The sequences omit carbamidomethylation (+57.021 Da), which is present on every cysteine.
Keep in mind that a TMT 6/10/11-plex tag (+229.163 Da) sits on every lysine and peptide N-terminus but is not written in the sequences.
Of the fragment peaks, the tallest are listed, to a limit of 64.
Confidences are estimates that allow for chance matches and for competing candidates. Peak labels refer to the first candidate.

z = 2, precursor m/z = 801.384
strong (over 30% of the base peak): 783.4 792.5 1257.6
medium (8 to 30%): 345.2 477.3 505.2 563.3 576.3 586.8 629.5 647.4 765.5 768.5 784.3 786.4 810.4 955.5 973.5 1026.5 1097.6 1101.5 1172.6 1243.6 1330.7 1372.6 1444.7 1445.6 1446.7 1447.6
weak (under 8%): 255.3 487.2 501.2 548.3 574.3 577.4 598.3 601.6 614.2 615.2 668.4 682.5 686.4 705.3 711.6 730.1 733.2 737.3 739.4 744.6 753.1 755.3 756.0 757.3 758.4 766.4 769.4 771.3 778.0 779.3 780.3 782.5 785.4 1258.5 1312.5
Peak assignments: 1257.6 (y11) | 810.4 (b5) | 1330.7 (b10) | 647.4 (b4) | 1243.6 (b9) | 1097.6 (y10) | 973.5 (b6) | 1101.5 (b7) | 1026.5 (y9) | 955.5 (y8) | 1172.6 (b8) | 345.2 (b1) | 576.3 (b3) | 629.5 (y6 or y11(2+)) | 477.3 (a2) | 505.2 (b2) | 501.2 (y5) | 782.5 (a5) | 255.3 (y2-NH3) | 548.3 (a3) | 1312.5 (b10-H2O) | 577.4 (b3 M+1) | 487.2 (b2-H2O) | 1258.5 (y11 M+1)
Best match: DCAAYYQAASPR
Match probability: 0.99
Modified residues: only the fixed ones
Formula: C66[13C]4H105N18[15N]O22S
Share of listed intensity explained: 42%
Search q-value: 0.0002
Taxon: Mus musculus
Observed mass: 1600.753 Da

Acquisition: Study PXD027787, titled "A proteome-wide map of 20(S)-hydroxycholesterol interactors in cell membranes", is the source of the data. Sample organism: Mus musculus. Biotinylated probe pulldowns from NIH3T3 cell lysates; on-bead reduction, alkylation and trypsin digestion; C18 stage-tip desalting; TMT6/TMT10 labelling or label-free; Orbitrap Eclipse with real-time search and Q Exactive HF. The sample: strain: NIH3T3; material: cell lysate; extract: biotinylated 20(S)-hydroxycholesterol probe pulldown; method: TMT6plex labelling, real-time search. Peptides were generated by digestion with trypsin. The method of fragmentation was CID. MS2 resolution: low (0.5 m/z tolerance).